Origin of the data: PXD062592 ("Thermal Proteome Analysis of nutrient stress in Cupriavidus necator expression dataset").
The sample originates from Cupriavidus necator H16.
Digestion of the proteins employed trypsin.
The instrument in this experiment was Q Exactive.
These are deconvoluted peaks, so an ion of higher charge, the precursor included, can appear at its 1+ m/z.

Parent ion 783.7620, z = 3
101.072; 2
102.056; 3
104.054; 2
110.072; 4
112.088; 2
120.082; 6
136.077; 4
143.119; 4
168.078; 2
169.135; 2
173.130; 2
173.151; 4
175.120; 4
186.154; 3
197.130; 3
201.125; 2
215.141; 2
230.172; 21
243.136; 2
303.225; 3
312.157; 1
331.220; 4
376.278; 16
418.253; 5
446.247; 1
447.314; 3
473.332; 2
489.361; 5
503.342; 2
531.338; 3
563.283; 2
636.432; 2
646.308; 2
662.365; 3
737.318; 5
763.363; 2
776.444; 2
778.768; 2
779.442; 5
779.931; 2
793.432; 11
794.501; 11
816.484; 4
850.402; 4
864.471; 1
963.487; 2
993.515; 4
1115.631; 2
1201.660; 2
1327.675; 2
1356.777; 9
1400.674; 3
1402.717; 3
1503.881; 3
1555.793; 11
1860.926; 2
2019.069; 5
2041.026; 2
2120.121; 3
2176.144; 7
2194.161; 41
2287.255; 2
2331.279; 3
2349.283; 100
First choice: (tmt)-TSIFDAEAGIALDGTFIK(tmt) with a sodium ion in place of a proton (+21.982 Da) (unlocalised) [90%]
Marked peaks:
ion	m/z
immonium E	102.056
immonium F	120.082
intact tag	230.172
a1	303.225
b1	331.220
y1	376.278
b2	418.253
y2	489.361
a3	503.342
b3	531.338
y3	636.432
b5	793.432
y5	794.501
b6	864.471
b7	993.515
y8	1115.631
y11	1356.777
b13	1555.793
b16	1860.926
y17	2019.069
prec	2349.283